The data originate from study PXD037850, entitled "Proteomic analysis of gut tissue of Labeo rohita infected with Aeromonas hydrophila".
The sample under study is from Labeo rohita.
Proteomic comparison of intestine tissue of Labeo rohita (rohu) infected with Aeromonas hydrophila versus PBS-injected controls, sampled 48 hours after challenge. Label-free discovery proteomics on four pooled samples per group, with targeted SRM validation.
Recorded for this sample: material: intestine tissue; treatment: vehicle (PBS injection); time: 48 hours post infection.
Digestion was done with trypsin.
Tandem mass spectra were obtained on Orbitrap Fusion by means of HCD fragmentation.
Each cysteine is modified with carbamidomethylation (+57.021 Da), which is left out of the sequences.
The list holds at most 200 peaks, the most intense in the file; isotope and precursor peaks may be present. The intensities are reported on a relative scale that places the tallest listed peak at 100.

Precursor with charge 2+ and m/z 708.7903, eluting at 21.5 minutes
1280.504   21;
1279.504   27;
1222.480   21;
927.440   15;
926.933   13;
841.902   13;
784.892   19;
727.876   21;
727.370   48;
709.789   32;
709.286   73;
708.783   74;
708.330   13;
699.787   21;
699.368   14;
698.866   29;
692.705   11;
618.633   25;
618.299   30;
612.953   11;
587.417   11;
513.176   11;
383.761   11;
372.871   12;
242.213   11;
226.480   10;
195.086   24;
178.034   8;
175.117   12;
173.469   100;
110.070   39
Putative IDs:
1. HGESCWNQENR (prob. 0.90)
Modified residues: only the fixed ones; Precursor error: +1.7 ppm; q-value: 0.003; Residues whose order the peaks leave open: E3-N10
Marked peaks: 110.070 (Imm-H); 175.117 (y1+); 195.086 (b2+); 699.787 (p-H2O++); 1222.480 (y9+); 1279.504 (y10+); 1280.504 (y10+ 13C)